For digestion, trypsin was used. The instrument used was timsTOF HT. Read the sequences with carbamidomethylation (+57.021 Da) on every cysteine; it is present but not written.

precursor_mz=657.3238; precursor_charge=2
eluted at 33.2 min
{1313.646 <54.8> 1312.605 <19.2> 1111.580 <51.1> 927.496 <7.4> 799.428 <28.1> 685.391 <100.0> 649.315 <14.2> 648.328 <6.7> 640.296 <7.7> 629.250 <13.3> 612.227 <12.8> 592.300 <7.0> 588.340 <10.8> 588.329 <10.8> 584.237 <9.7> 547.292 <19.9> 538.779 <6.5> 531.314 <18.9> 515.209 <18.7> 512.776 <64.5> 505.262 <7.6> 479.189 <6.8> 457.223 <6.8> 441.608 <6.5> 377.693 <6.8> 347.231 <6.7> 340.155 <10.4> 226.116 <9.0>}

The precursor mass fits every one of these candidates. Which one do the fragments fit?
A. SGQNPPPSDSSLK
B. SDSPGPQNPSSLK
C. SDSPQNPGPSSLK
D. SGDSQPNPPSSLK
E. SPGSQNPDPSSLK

Candidate C.

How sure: firm, 99%
Matched peaks:
347.231 → y3
512.776 → y10^2+
515.209 → b5
531.314 → y5
547.292 → y11-H2O^2+
588.340 → y6
612.227 → b6-NH3
629.250 → b6
685.391 → y7
799.428 → y8
927.496 → y9
1111.580 → y11